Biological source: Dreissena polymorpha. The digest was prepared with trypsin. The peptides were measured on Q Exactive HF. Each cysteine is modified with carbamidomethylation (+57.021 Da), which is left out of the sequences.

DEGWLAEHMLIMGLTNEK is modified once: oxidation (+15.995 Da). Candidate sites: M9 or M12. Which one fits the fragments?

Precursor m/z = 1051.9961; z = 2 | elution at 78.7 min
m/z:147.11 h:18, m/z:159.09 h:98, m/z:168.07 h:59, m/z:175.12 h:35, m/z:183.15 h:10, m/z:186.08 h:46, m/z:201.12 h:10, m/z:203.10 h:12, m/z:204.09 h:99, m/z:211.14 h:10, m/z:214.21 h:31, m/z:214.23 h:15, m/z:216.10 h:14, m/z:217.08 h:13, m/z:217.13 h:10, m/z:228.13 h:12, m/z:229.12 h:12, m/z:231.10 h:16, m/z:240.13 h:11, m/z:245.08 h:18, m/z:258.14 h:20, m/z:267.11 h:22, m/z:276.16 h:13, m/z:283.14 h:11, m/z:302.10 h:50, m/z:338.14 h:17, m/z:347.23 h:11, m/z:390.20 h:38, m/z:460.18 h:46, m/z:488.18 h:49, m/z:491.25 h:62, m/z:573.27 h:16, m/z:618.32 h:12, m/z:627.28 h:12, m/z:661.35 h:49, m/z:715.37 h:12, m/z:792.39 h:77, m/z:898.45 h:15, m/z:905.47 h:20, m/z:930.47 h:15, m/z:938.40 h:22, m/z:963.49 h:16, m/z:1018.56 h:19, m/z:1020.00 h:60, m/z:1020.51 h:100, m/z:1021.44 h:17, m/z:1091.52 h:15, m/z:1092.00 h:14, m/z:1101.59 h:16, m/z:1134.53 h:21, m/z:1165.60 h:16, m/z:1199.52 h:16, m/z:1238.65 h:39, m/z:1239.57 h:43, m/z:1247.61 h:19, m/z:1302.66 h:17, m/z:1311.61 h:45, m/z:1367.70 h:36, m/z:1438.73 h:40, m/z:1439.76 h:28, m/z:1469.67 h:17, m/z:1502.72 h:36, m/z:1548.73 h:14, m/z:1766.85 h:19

So it is M9: DEGWLAEHM[+15.9949]LIMGLTNEK. Supporting ion data: y7 at 792.39, y8 at 905.47 and b11 at 1311.61. Fit: M9, not M12.

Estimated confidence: near certain
Fragment matches: 147.11 y1; 276.16 y2; 390.20 y3; 491.25 y4; 661.35 y6; 792.39 y7; 905.47 y8; 1018.56 y9; 1165.60 y10; 1302.66 y11; 1502.72 y13; 245.08 b2; 302.10 b3; 488.18 b4; 938.40 b8; 1311.61 b11; 258.14 y2-H2O; 1367.70 y12-CH4SO; 1021.44 b9-CH4SO; 1134.53 b10-CH4SO; 1247.61 b11-CH4SO; 217.08 a2; 460.18 a4; 1020.00 p-CH4SO^2; 338.14 int. AEH; 159.09 imm(W)